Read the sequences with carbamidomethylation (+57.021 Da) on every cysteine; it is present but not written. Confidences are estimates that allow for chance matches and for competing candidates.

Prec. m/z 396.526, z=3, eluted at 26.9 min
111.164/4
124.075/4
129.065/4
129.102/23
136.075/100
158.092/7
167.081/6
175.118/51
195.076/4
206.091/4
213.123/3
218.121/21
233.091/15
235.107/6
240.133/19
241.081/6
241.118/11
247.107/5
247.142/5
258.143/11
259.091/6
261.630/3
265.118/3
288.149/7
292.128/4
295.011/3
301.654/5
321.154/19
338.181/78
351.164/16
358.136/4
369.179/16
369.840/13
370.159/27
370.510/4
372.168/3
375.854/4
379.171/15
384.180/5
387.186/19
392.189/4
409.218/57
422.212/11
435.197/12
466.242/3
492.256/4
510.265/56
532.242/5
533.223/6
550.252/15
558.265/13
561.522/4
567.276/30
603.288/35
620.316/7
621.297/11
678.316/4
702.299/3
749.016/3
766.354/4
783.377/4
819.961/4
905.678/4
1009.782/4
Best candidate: KEEYQTAYR
Est. probability: 0.99
Modified residues: none | Calculated mass: 1186.5619 Da | Backbone bonds with an ion: 7 of 8 | Species: Homo sapiens
Matched peaks: 136.075 (imm. Y), 338.181 (y2), 409.218 (y3), 510.265 (y4), 175.118 (y1), 370.159 (b3-NH3), 321.154 (y2-NH3), 387.186 (b3), 240.133 (b2-H2O), 369.179 (b3-H2O), 550.252 (b4), 241.118 (b2-NH3), 258.143 (b2), 621.297 (y5-NH3), 158.092 (y1-NH3), 620.316 (y5-H2O), 241.081 (EE-H2O internal), 235.107 (AY internal), 533.223 (b4-NH3), 259.091 (EE internal), 532.242 (b4-H2O), 392.189 (y3-NH3), 292.128 (YQ internal), 492.256 (y4-H2O), 783.377 (y6-H2O)

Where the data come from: Derived from Homo sapiens. Enzyme: trypsin. Dissociation method: HCD.